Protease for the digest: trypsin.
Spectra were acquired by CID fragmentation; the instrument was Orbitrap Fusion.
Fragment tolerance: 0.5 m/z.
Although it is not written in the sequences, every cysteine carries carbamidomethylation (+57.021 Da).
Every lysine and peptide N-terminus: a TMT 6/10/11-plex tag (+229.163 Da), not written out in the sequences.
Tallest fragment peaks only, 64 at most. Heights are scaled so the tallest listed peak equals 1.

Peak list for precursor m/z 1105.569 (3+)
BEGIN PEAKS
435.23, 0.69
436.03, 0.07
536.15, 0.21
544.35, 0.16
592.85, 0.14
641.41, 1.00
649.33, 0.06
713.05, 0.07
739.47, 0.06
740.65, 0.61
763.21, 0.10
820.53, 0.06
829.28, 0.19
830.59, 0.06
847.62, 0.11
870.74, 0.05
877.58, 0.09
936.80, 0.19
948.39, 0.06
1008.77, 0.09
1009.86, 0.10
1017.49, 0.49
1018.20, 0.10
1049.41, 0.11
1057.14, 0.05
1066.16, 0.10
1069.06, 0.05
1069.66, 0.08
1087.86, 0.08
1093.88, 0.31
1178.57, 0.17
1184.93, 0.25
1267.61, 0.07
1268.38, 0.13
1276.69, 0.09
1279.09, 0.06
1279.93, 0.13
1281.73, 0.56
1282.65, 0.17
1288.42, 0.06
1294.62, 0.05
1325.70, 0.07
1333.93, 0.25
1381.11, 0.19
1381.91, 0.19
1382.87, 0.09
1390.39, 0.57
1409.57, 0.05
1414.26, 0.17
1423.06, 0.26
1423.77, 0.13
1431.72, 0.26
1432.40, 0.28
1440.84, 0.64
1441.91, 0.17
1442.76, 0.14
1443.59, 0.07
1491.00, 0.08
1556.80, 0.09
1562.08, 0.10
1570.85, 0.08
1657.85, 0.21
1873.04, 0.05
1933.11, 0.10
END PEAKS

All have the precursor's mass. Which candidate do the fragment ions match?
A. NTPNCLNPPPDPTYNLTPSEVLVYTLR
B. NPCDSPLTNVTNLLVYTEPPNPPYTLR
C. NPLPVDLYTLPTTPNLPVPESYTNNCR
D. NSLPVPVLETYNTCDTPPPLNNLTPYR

D = NSLPVPVLETYNTCDTPPPLNNLTPYR.

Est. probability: 99%
Interpreted peaks: 641.41 [b4], 435.23 [y3], 1440.84 [b24²⁺], 740.65 [b5 or y13-H2O²⁺], 1390.39 [b23²⁺], 1281.73 [y11], 1017.49 [b16²⁺], 1431.72 [b24-H2O²⁺], 1333.93 [b22²⁺], 1657.85 [y14 or b13], 536.15 [y4], 936.80 [y16²⁺ or b7], 829.28 [y14²⁺ or b13²⁺], 1282.65 [y11 iso1], 1178.57 [b9], 544.35 [b3], 592.85 [y10²⁺], 1279.93 [b10 or y22-NH3²⁺], 1933.11 [b15], 763.21 [y6], 1066.16 [b17²⁺], 1562.08 [b26-H2O²⁺], 1556.80 [b12], 1008.77 [b16-H2O²⁺], 877.58 [y7], 1276.69 [b21²⁺], 1087.86 [y9], 1570.85 [b26²⁺], 1267.61 [b21-H2O²⁺], 436.03 [y3 iso1], 649.33 [y5], 1288.42 [y22²⁺], 1279.09 [y22-H2O²⁺], 1069.06 [y18²⁺], 1057.14 [b17-H2O²⁺], 1873.04 [y16]